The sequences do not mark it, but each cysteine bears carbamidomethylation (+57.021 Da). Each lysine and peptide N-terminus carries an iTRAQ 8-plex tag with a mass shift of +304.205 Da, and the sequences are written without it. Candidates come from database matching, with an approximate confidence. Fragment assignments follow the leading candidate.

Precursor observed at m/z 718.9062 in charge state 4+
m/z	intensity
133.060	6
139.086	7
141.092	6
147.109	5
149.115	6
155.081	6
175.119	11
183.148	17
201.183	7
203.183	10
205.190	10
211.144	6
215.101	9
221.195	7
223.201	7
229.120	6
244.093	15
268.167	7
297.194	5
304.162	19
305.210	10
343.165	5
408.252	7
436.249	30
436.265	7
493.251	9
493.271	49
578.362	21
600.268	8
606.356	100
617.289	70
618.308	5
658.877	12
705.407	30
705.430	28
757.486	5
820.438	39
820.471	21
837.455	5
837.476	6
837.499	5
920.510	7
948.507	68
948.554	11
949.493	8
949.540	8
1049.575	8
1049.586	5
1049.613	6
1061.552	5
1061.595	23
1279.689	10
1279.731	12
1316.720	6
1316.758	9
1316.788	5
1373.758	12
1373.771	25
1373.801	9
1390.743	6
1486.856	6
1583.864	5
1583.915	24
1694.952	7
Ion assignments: {"175.119": "y1", "304.162": "y2", "617.289": "y5", "1049.586": "y6", "1316.758": "y9", "658.877": "y9²⁺", "1373.771": "y10", "1486.856": "y11", "1583.915": "y12", "436.249": "b1", "493.271": "b2", "606.356": "b3", "705.430": "b4", "820.438": "b5", "948.507": "b6", "1061.595": "b7", "600.268": "y5-NH3", "1694.952": "y13-H2O", "408.252": "a1", "578.362": "a3", "155.081": "int(GP)", "183.148": "int(PL-CO)", "211.144": "int(PL)", "215.101": "int(VD)", "229.120": "int(VE)", "244.093": "int(DQ)", "268.167": "int(PLG)", "305.210": "cleaved tag"}
Best candidate: MGLVDQLVEPLGPGLKPSEER (confidence 99%)
PTMs: only the fixed ones
Chemical formula: C113[13C]14H214N32[15N]2O38S
Theoretical neutral mass: 2871.5989 Da
Precursor error: -1.1 ppm
Share of listed intensity explained: 69%
Bonds covered: 15 of 20
Source protein: enoyl-CoA hydratase (HADHA, A0ABI7XMS2)
Position in protein: 215-235
Organism: Felis catus
Order not fixed by the main ion series: V8-E9, P13-L15, P17-E19

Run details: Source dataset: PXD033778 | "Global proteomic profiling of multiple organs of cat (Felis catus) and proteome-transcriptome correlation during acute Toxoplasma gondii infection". The origin of the sample is Felis catus. Conditions of this sample: time: 7 days post-infection. Peptides were generated by digestion with trypsin. Run on TripleTOF 5600.